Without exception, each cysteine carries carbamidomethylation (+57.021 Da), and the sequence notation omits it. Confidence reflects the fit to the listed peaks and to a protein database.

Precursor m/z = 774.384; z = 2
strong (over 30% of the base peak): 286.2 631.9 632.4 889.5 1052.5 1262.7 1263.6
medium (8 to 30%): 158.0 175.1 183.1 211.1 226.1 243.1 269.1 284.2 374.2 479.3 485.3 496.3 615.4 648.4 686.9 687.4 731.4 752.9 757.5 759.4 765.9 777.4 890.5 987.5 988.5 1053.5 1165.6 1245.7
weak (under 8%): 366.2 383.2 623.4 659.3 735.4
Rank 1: [Carbamyl]-NQPIYIQYSNHK, probability 75%
Interpreted peaks:
1262.7 → y10
631.9 → y10++
1263.6 → y10 13C
1052.5 → y8
286.2 → b2
889.5 → y7
1053.5 → y8 13C
686.9 → y11-H2O++
890.5 → y7 13C
648.4 → y5
496.3 → b4
269.1 → b2-NH3
1165.6 → y9
759.4 → y6-NH3
1245.7 → y10-NH3
485.3 → y4
479.3 → b4-NH3
284.2 → y2
158.0 → b1
366.2 → b3-NH3
659.3 → b5
383.2 → b3

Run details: Organism of origin: Homo sapiens. Proteolysis was carried out with trypsin. MS instrument: Orbitrap Fusion Lumos | fragmentation: HCD. Low-resolution MS/MS; allow 0.5 m/z on fragment masses.